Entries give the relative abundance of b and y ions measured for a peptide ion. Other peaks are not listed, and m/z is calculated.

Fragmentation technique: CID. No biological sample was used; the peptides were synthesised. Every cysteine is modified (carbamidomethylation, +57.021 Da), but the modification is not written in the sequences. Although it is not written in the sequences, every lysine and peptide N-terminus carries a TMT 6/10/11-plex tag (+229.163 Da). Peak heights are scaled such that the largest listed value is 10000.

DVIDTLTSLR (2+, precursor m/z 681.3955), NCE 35
288.203|184 y2
345.197|1472 b1
375.235|123 y3
444.266|859 b2
459.766|245 y8^2
476.283|245 y4
557.350|798 b3
589.367|368 y5
672.377|10000 b4
690.414|6133 y6
773.424|736 b5
805.441|552 y7
886.508|613 b6
918.525|859 y8
987.556|368 b7
1017.594|1043 y9
1074.588|491 b8
1187.672|613 b9

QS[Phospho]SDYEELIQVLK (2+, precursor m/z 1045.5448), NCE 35
358.229|2000 b1
376.276|5400 y1
471.831|200 y6^2
489.360|5298 y2
525.227|800 b2
588.428|3601 y3
612.259|500 b3
716.487|6602 y4
727.286|4299 b4
783.435|200 y11^2
829.571|3701 y5
890.349|1801 b5
942.655|4800 y6
1019.392|2400 b6
1071.698|3899 y7
1148.435|2300 b7
1200.740|2900 y8
1261.519|2300 b8
1363.803|10000 y9
1374.603|4199 b9
1478.830|1700 y10
1502.661|1700 b10
1565.862|5200 y11
1601.730|2200 b11
1714.814|2000 b12
1732.861|600 y12

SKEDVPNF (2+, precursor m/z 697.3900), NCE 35
280.129|100 y2
377.182|1300 y3
459.768|10000 b4^2
476.250|700 y4
509.303|2800 b5^2
557.829|400 b6^2
614.851|3101 b7^2
674.460|600 b2
803.503|100 b3
918.530|2600 b4
1017.598|2900 b5

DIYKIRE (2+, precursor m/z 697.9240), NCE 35
304.162|100 y2
345.197|1899 b1
417.246|400 y3
458.281|500 b2
469.287|200 y5^2
489.805|400 b4^2
525.829|10000 y6^2
546.347|1100 b5^2
621.345|900 b3
624.397|9302 b6^2
774.503|500 y4
937.567|1100 y5
978.602|500 b4
1050.651|1899 y6
1091.687|400 b5

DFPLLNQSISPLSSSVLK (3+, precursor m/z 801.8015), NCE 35
376.276|4500 y1
481.808|167 y7^2
489.360|10000 y2
492.266|667 b2
530.334|1500 y8^2
573.850|2167 y9^2
588.428|1666 y3
589.318|333 b3
630.392|1000 y10^2
673.908|1833 y11^2
675.460|1500 y4
702.402|2333 b4
737.938|6831 y12^2
762.492|1333 y5
815.486|1000 b5
849.524|833 y6
851.501|333 y14^2
929.529|833 b6
956.569|167 y16^2
1030.104|167 y17^2
1057.588|667 b7
1059.661|1500 y8
1144.620|333 b8
1146.693|1500 y9
1257.704|3667 b9
1259.777|1166 y10
1344.736|1333 b10
1346.809|333 y11
1554.873|167 b12

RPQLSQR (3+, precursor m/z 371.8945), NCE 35
175.119|3701 y1
193.639|1200 b1^2
195.608|200 y3^2
242.166|500 b2^2
252.150|500 y4^2
303.178|2000 y2
306.195|1100 b3^2
316.180|300 y5^2
364.706|1300 y6^2
386.271|700 b1
390.210|9199 y3
406.253|3899 b5^2
470.282|10000 b6^2
483.324|2000 b2
503.294|3701 y4
631.352|400 y5
728.405|1100 y6
811.499|300 b5

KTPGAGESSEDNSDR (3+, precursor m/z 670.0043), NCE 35
246.114|100 y4^2
294.218|500 b1^2
303.628|100 y5^2
344.742|900 b2^2
377.178|300 y3
421.779|700 b4^2
457.297|1700 b5^2
485.808|700 b6^2
491.221|5298 y4
519.702|100 y9^2
548.213|100 y10^2
550.329|3201 b7^2
583.731|200 y11^2
587.428|800 b1
593.845|1600 b8^2
606.248|1600 y5
612.242|400 y12^2
637.361|3101 b9^2
688.476|1000 b2
701.883|2400 b10^2
711.292|200 y14^2
735.290|400 y6
759.396|10000 b11^2
816.417|1500 b12^2
822.322|800 y7
842.550|200 b4
859.934|600 b13^2
909.354|1899 y8
913.587|200 b5
917.447|8799 b14^2
1038.397|200 y9
1095.418|900 y10
1099.651|300 b7
1166.456|300 y11
1223.477|300 y12
1320.530|1200 y13
1421.578|200 y14

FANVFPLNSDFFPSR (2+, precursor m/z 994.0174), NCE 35
359.204|500 y3
377.239|1600 b1
448.276|1600 b2
506.272|500 y4
562.319|5898 b3
653.341|9502 y5
661.387|5898 b4
663.828|300 y11^2
768.367|400 y6
808.456|7900 b5
855.400|600 y7
905.508|200 b6
969.442|600 y8
1018.592|700 b7
1082.526|500 y9
1132.635|600 b8
1179.579|10000 y10
1219.667|200 b9
1326.648|6099 y11
1334.694|5601 b10
1425.716|1300 y12
1481.763|600 b11
1539.759|1500 y13
1610.796|1801 y14
1628.831|1100 b12
1812.916|300 b14

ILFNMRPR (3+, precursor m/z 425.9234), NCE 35
175.119|1666 y1
272.172|6167 y2
280.160|1000 y4^2
337.182|667 y5^2
343.254|3667 b1
410.716|5000 y6^2
428.273|333 y3
456.338|10000 b2
467.258|3833 y7^2
502.799|3501 b6^2
551.326|3000 b7^2
559.313|8501 y4
603.407|4167 b3
673.356|333 y5
717.450|2333 b4
820.425|167 y6
848.490|667 b5

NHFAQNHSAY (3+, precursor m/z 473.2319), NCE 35
182.081|5200 y1
241.140|2800 b2^2
253.118|1999 y2
314.674|5200 b3^2
340.150|1199 y3
344.213|1199 b1
350.192|6398 b4^2
360.159|6398 y6^2
395.678|800 y7^2
414.222|1999 b5^2
481.272|10000 b2
537.741|800 y9^2
539.773|6798 b7^2
583.289|5999 b8^2
591.252|1199 y5
618.807|8795 b9^2
628.340|1600 b3
699.378|800 b4
719.311|1999 y6
790.348|4398 y7
937.416|400 y8

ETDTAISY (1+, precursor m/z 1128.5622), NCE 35
359.213|1100 b1
460.260|800 b2
575.287|8398 b3
676.335|3799 b4
747.372|10000 b5
860.456|8101 b6
947.488|2500 b7